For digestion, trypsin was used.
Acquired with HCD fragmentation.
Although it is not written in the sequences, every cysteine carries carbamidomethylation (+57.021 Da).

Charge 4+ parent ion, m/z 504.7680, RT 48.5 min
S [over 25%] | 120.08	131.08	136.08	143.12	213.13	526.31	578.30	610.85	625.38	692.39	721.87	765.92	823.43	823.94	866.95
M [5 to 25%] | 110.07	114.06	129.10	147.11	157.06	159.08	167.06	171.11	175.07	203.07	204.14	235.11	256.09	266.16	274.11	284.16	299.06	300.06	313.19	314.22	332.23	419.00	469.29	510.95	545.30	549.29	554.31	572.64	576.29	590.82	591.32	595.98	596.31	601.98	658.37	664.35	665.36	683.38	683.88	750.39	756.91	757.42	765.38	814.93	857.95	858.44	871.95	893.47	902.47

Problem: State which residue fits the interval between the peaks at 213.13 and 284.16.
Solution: It works out to 71.03, which fits alanine (A) (residue mass 71.04).

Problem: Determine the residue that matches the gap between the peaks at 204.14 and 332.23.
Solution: Measured gap 128.09 versus residue mass 128.09: a match to lysine (K).

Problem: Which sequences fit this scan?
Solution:
* [Acetyl]-AVASDFYLRYYVGHKGK [99%]

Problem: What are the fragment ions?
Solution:
m/z 765.92: y12++
m/z 692.39: y11++
m/z 823.94: y13++ M+1
m/z 866.95: y14++
m/z 823.43: y13++
m/z 213.13: b2
m/z 526.31: y5
m/z 120.08: imm(F)
m/z 610.85: y10++
m/z 136.08: imm(Y)
m/z 143.12: internal VA-CO
m/z 131.08: internal AS-CO
m/z 578.30: y14+++
m/z 625.38: y6
m/z 332.23: y3
m/z 129.10: y1-H2O
m/z 203.07: internal SD
m/z 171.11: internal VA
m/z 159.08: internal AS
m/z 902.47: y15++
m/z 204.14: y2
m/z 510.95: y12+++
m/z 601.98: y15+++
m/z 256.09: internal ASD-H2O
m/z 274.11: internal ASD
m/z 554.31: y9++
m/z 814.93: y13-NH3++
m/z 175.07: internal SD-CO
m/z 858.44: y14-NH3++
m/z 110.07: imm(H)
m/z 683.88: y11-NH3++
m/z 549.29: y13+++
m/z 765.38: b13-H2O++
m/z 313.19: y6++
m/z 469.29: y4
m/z 114.06: b1
m/z 857.95: y14-H2O++
m/z 284.16: b3
m/z 266.16: internal HK
m/z 147.11: y1
m/z 893.47: y15-H2O++
m/z 314.22: y3-H2O